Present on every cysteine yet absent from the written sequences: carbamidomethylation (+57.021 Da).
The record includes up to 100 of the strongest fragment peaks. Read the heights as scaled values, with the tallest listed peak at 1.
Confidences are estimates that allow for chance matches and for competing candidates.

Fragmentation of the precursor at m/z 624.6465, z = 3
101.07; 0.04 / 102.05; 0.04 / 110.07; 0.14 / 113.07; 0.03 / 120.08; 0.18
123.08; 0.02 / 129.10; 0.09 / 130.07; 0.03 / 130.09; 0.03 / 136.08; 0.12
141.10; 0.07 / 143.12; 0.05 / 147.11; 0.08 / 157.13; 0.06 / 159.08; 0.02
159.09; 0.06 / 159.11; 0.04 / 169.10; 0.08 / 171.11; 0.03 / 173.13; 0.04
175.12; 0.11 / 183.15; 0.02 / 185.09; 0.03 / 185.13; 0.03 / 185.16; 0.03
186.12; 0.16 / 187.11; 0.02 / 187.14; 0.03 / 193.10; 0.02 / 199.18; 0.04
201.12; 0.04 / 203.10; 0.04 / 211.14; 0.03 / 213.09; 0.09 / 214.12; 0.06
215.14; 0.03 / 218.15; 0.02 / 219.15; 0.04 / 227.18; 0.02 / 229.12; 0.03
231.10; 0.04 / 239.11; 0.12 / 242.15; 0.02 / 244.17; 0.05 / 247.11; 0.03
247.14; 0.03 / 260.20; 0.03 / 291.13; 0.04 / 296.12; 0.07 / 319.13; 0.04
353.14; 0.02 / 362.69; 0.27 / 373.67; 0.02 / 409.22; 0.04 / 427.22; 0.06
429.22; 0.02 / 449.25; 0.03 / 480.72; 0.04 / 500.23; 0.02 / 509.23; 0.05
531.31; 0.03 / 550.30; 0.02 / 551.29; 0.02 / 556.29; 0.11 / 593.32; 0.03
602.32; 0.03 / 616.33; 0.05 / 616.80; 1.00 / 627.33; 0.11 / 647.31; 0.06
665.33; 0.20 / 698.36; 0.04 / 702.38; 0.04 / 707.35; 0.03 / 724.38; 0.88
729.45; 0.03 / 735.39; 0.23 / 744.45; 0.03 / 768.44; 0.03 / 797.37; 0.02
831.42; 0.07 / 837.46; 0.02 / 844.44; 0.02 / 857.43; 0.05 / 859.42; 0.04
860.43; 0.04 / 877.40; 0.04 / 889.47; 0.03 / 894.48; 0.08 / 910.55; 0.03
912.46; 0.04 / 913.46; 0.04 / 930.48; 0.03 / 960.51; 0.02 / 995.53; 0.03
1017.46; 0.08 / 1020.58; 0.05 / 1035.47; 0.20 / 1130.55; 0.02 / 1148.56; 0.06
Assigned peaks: 110.07 imm. H, 120.08 imm. F, 136.08 imm. Y, 141.10 int. PA-CO, 143.12 int. GL-CO, 159.08 int. TG, 169.10 int. PA, 171.11 int. GL, 175.12 y1, 183.15 int. PL-CO, 185.09 int. DP-CO, 187.14 int. LT-CO, 211.14 int. PL, 213.09 int. DP, 215.14 int. LT, 239.11 b2, 362.69 y6(2+), 409.22 y3, 427.22 int. PLTD, 449.25 b4, 480.72 b9-H2O(2+), 509.23 b10-H2O(2+), 550.30 b5, 556.29 y4, 627.33 y5, 647.31 b6-H2O, 665.33 b6, 707.35 y6-NH3, 724.38 y6, 837.46 y7, 859.42 y16-NH3(2+), 877.40 b8, 894.48 y8, 995.53 y9, 1017.46 b10-H2O, 1035.47 b10, 1130.55 b11-H2O, 1148.56 b11
Peptide: HTPLTDPDTGLPAFYAR (confident, 99%)
Formula: C85H126N22O26 | Theoretical neutral mass: 1870.9214 Da | Precursor mass error: -2.0 ppm | Share of listed intensity explained: 51% | Neutral mass: 1870.918 Da

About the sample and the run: Protein cleavage by trypsin. Spectra were recorded on Orbitrap Exploris 480 using HCD fragmentation.